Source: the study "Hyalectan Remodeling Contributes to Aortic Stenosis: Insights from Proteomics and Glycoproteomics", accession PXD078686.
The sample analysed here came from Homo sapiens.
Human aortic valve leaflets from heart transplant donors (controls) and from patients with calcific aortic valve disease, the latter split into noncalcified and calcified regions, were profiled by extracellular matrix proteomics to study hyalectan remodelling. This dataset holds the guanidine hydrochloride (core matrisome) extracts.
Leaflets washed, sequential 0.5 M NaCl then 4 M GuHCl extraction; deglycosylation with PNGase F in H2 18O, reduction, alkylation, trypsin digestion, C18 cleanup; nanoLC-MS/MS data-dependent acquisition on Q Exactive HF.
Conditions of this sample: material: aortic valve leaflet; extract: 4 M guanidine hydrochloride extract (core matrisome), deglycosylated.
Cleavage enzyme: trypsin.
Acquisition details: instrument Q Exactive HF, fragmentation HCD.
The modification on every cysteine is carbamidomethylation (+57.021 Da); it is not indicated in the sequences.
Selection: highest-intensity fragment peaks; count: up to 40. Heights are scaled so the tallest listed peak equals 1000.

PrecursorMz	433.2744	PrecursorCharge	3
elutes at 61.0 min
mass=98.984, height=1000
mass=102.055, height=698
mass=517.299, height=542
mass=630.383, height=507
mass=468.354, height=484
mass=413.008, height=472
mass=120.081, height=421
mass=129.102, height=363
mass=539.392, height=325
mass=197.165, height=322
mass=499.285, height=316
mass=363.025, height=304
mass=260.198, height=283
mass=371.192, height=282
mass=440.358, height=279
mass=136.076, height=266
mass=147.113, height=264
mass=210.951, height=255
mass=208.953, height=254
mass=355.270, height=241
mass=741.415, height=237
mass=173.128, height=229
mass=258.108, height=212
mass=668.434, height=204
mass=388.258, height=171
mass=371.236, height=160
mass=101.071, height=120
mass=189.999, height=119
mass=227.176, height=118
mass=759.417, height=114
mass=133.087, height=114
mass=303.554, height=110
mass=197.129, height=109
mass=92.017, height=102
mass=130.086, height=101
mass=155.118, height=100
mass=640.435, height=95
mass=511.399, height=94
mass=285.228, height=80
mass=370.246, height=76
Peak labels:
102.06  imm(E)
517.30  y4
630.38  y5
468.35  b4
129.10  y1-H2O
539.39  b5
499.29  y4-H2O
260.20  y2
371.19  int. LEQ
440.36  a4
147.11  y1
355.27  b3
741.42  y6-H2O
668.43  b6
388.26  y3
101.07  imm(Q)
130.09  y1-NH3
640.44  a6
511.40  a5
370.25  y3-H2O
First choice: KILLAELEQLK
P(correct): 0.99
Other candidates: none in contention
Theoretical neutral mass: 1296.8017 Da; Bond coverage: 8 of 10; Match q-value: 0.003; Precursor neutral mass: 1296.801 Da; Cleavage: one end was not made by the enzyme; Order taken from the database: K1-L3